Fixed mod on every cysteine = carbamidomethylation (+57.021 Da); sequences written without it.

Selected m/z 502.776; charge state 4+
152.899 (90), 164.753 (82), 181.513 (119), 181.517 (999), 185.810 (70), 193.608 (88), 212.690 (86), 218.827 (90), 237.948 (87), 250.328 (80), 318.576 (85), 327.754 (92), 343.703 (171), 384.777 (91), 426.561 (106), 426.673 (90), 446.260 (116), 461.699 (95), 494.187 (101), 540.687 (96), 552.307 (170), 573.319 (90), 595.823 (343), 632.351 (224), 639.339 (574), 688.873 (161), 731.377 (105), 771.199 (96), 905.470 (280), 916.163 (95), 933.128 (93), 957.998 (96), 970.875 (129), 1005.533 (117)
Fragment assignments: 446.260 y4 | 595.823 y11++ | 639.339 y12++ +S | 426.561 y12+++ | 688.873 y13++ +V | 632.351 b6 | 552.307 b11++
Peptide call: GPHVLQVSSVVDTSRPTTK (strong, 90%)
Molecular formula: C86H146N26O29; Theoretical neutral mass: 2007.0749 Da; Explained intensity: 31%; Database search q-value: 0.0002; Organism: Chlamydomonas reinhardtii; Order not shown by the fragments: G1-Q6, S9-V11, D12-R15, P16-K19

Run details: organism=Chlamydomonas reinhardtii. Protein cleavage by trypsin. MS/MS acquired on Orbitrap Eclipse.